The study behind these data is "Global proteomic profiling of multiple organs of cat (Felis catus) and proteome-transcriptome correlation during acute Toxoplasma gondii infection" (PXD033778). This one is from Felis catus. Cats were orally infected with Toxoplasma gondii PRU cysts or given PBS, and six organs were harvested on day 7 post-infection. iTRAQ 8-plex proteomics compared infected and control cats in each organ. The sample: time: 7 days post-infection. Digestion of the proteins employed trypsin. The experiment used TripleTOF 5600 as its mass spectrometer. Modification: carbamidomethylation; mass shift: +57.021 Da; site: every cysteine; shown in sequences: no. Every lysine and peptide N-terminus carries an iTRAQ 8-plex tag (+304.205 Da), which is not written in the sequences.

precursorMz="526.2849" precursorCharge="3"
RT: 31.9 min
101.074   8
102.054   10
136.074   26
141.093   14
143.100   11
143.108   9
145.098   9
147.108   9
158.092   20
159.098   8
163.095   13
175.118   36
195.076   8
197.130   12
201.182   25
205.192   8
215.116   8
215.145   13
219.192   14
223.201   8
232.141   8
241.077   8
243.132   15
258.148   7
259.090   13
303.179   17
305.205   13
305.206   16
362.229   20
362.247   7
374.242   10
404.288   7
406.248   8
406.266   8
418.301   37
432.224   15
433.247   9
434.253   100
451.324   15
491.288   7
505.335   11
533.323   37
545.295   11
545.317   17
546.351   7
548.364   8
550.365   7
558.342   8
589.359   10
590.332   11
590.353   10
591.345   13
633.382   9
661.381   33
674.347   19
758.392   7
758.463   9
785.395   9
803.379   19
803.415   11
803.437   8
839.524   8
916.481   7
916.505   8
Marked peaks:
y1 +R 175.118
y2 +G 232.141
y3 +A 303.179
y4 +E 432.224
y5 +L 545.295
y6 +E 674.347
y7 +E 803.379
y8 +L 916.481
b1 +E 434.253
b2 +V 533.323
b3 +Q 661.381
y1-NH3 158.092
y2-NH3 215.116
a1 406.266
a2 505.335
a3 633.382
imm. E 102.054
Top hit: EVQLEELEAGR
Match confidence: 99%
Precursor error: -5.2 ppm; Bonds covered: 10 of 10; Stretches of unproven order: none